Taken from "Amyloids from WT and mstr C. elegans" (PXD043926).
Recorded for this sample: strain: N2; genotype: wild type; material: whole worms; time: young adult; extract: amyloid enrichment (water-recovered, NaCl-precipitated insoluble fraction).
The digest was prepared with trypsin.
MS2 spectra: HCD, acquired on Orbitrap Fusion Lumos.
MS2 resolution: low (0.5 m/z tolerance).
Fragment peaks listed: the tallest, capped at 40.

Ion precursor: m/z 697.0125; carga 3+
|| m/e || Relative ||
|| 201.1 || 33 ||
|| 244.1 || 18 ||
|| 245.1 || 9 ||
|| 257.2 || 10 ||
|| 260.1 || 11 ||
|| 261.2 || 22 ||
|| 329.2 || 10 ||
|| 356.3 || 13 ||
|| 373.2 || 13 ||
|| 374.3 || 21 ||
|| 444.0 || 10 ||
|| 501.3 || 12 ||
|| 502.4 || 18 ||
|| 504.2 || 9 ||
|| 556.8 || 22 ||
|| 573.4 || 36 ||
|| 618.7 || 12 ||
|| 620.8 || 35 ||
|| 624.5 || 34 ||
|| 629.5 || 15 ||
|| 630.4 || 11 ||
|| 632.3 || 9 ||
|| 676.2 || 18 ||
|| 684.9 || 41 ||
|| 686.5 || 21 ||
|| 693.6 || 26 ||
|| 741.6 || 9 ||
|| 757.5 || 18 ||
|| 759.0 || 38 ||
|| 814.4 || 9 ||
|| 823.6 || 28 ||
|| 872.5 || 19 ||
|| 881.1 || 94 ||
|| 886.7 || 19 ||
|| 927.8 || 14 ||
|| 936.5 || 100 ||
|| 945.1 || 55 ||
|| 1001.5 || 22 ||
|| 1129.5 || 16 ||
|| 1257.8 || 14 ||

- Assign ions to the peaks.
  261.2	y2+
374.3	y3+
502.4	y4+
573.4	y5+
686.5	y6+
757.5	y7+
444.0	y8++
501.3	y9++
1129.5	y10+
1257.8	y11+
629.5	y11++
693.6	y12++
823.6	y14++
881.1	y15++
945.1	y16++
201.1	b2+
329.2	b3+
244.1	y2-NH3+
356.3	y3-H2O+
759.0	y13++ or b13++
814.4	b7-H2O+ or y14-H2O++
1001.5	y9+ or y17++

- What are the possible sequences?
  SLQDEMQQQDEAIAKLNK
Certainty: 0.99

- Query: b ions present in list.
  b2 and b3.

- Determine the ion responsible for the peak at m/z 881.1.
  Ion: y15++. m/z: 881.1. Corresponds to the last 15 residues (DEMQQQDEAIAKLNK), charge 2+.